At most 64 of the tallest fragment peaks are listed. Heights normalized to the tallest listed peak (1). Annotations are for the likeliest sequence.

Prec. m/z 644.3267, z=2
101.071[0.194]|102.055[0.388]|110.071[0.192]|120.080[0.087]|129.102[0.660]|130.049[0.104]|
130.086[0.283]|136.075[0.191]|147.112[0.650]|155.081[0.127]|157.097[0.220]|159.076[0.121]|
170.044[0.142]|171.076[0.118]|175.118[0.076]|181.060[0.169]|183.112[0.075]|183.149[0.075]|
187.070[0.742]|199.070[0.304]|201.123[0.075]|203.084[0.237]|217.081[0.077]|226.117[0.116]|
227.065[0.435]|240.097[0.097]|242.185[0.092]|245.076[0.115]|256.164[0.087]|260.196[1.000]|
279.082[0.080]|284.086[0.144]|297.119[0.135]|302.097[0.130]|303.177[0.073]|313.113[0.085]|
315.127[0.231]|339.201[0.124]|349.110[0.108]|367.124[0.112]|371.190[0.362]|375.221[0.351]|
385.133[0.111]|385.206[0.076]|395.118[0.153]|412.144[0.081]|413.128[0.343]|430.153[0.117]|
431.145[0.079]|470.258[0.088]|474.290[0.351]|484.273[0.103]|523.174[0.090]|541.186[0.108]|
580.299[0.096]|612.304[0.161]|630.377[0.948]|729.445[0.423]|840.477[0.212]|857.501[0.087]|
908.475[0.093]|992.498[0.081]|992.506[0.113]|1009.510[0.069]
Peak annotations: [(101.071, "imm Q"), (102.055, "a1"), (129.102, "y1-H2O"), (130.086, "y1-NH3"), (147.112, "y1"), (157.097, "internal VG"), (159.076, "internal GE-CO"), (187.070, "internal GE"), (217.081, "a2"), (227.065, "b2-H2O"), (242.185, "y2-H2O"), (245.076, "b2"), (256.164, "internal VGV"), (260.196, "y2"), (284.086, "b3-H2O"), (297.119, "internal GEQ-H2O"), (302.097, "b3"), (315.127, "internal GEQ"), (371.190, "internal GVVD"), (375.221, "y3"), (413.128, "b4-H2O"), (430.153, "internal DGEQ"), (474.290, "y4"), (541.186, "b5-H2O"), (630.377, "y6"), (729.445, "y7"), (840.477, "y8-NH3"), (857.501, "y8")]
ID: EDGEQVGVVDIK
ID confidence: 0.99
Mods: none | Error: +2.7 ppm | Explained intensity: 68% | Backbone bonds with an ion: 9 of 11 | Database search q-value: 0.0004 | Precursor neutral mass: 1286.639 Da | Residues the ladder does not order: E1-D2, G7-V8

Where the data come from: For digestion, trypsin was used. Measurements were performed with Q Exactive as the instrument. Multiply charged fragments may be listed at their singly charged m/z, since the data were charge-deconvoluted.